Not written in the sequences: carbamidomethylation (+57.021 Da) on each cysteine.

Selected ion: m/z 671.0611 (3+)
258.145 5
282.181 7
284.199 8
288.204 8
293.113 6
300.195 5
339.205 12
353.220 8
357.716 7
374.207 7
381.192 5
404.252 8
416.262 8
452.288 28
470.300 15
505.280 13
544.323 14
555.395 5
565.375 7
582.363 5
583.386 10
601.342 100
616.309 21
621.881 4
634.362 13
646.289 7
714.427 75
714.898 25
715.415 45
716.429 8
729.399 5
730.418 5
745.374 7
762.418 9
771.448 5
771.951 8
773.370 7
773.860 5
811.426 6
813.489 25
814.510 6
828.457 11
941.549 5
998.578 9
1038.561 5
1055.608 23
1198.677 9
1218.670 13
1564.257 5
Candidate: LGISVLPLYGGQVIGQQLR
Chance of being right: 99%
Mods: none
Formula: C92H155N25O25
Precursor error: -0.6 ppm
Bonds covered: 13 of 18
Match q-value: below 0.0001
From protein: DEAD-box ATP-dependent RNA helicase RhpA (deaD, Q1D5I0)
Organism: Myxococcus xanthus
Residues the ladder does not order: L1-I3, S4-V5, P7-L8, L18-R19
Identified fragments:
288.204,y(2)
416.262,y(3)
544.323,y(4)
601.342,y(5)
714.427,y(6)
357.716,y(6) 2+
813.489,y(7)
941.549,y(8)
998.578,y(9)
1055.608,y(10)
1218.670,y(11)
714.898,y(13) 2+
771.448,y(14) 2+
284.199,b(3)
470.300,b(5)
583.386,b(6)
1198.677,b(12)
1038.561,y(10)-NH3
353.220,b(4)-H2O
452.288,b(5)-H2O
565.375,b(6)-H2O
258.145,internal-GIS
282.181,internal-ISV-H2O
300.195,internal-ISV
374.207,internal-PLY
616.309,internal-PLYGGQ
771.951,y(14) 2+ isotope

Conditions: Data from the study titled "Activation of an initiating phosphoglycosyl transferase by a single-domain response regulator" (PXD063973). Taxon: Myxococcus xanthus DK 1622. The sample: strain: DK1622 background; material: cells. Enzyme used for proteolysis: trypsin. Peptides were fragmented with HCD and the spectra were recorded on Orbitrap Exploris 480.